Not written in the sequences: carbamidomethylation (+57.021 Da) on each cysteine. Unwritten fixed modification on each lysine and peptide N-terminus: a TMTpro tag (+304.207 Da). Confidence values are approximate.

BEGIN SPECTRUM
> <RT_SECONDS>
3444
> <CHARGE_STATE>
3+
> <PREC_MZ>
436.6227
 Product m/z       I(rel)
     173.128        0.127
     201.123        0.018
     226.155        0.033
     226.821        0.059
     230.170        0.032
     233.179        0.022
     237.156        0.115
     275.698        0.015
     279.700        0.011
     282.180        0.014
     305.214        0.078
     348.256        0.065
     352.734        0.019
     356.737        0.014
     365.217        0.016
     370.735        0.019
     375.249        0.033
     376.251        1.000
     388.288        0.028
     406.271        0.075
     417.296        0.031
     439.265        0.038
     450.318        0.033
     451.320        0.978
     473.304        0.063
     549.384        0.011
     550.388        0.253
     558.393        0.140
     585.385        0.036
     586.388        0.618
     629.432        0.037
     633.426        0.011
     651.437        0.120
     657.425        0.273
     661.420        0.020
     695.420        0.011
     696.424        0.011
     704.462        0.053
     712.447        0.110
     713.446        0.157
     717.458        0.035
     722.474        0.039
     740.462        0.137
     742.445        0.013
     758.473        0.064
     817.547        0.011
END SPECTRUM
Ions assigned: y1 at 451.320; y2 at 550.388; y2^2 at 275.698; y3 at 651.437; y4 at 722.474; b1 at 376.251; b2 at 473.304; b3 at 586.388; b4 at 657.425; b5 at 758.473; y3-H2O at 633.426; y4-H2O at 704.462; y4-H2O^2 at 352.734; y5-H2O at 817.547; b5-H2O at 740.462; a1 at 348.256; a3 at 558.393; a4 at 629.432; int(TV-CO) at 173.128; int(TV) at 201.123; int(PLA) at 282.180; tag ion at 305.214
Best hit: APLATVK (99%)
PTMs: only the fixed ones
Chemical formula: C48[13C]14H108N10[15N]4O15
Monoisotopic mass: 1306.8470 Da
Error: -0.5 ppm
Share of listed intensity explained: 81%
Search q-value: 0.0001
Protein: Trigger factor (tig, Q6MH01)
Species: Bdellovibrio bacteriovorus
Precursor neutral mass: 1306.846 Da
Order taken from the database: none

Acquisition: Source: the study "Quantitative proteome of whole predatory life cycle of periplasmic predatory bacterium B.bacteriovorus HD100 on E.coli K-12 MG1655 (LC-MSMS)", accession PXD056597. This sample is of Bdellovibrio bacteriovorus HD100 origin. Experimental condition: strain: HD100 and K-12 MG1655; material: cell pellet; genotype: wild type; medium: Ca/HEPES buffer. For digestion, trypsin was used. Instrument of acquisition: Orbitrap Fusion Lumos.